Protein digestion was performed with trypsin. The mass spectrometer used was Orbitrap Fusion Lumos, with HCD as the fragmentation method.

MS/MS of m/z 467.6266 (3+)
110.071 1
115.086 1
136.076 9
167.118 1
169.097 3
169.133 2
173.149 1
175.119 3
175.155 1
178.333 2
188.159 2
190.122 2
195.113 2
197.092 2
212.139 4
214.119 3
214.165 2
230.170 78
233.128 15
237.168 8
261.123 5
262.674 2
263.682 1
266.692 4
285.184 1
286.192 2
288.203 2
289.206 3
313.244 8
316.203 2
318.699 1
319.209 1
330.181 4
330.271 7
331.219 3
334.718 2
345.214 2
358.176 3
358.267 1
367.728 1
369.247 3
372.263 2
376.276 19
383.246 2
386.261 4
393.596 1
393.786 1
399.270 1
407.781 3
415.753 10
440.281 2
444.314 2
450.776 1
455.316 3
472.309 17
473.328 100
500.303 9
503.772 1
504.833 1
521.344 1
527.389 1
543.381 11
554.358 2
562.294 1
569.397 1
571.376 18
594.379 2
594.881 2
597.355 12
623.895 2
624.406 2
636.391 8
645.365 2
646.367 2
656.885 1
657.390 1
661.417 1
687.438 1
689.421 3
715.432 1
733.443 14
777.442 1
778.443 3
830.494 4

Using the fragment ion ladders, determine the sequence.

The precursor at m/z 467.6266 with charge 3+ has a neutral mass of 1399.858 Da.

The y ions, taken from the C-terminus, build up from water plus a proton (19.018):
y1 376.276: +357.258 = K(+229.16)
y2 473.328: +97.052 = P
y3 636.391: +163.063 = Y
y4 733.443: +97.052 = P
y5 830.494: +97.051 = P
The whole peptide (MH+) lies 570.37 above the last y ion, matching a gap, left open

b series, read from the N-terminus, beginning at a proton (1.007):
b2 214.119: +213.112 = a gap (could be G + R, or N + V, in either order)
b3 571.376: +357.257 = K(+229.16)

What the steps support is [gap 213.112]K[TMT6plex]PPYPK[TMT6plex]; they leave the rest open.

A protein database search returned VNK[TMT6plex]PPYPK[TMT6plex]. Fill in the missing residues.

- VN: calculated 213.111, observed 213.112
The peptide's calculated mass is 1399.859 Da.

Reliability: 99%
Fragment ions: y1 = 376.28 | y2 = 473.33 | y2(2+) = 237.17 | y3 = 636.39 | y3(2+) = 318.70 | y4 = 733.44 | y5 = 830.49 | y5(2+) = 415.75 | y6(2+) = 594.38 | b2 = 214.12 | b3 = 571.38 | b3(2+) = 286.19 | b4(2+) = 334.72 | b5(2+) = 383.25 | y1-H2O = 358.27 | y2-H2O = 455.32 | y4-H2O = 715.43 | b2-NH3 = 197.09 | a3 = 543.38 | internal PP-CO = 167.12 | internal PP = 195.11 | internal PY-CO = 233.13 | internal PY = 261.12 | internal PPY = 358.18 | internal NK[TMT6plex]-CO = 444.31 | internal NK[TMT6plex] = 472.31 | imm. Y = 136.08 | intact tag = 230.17 | y6(2+)+i = 594.88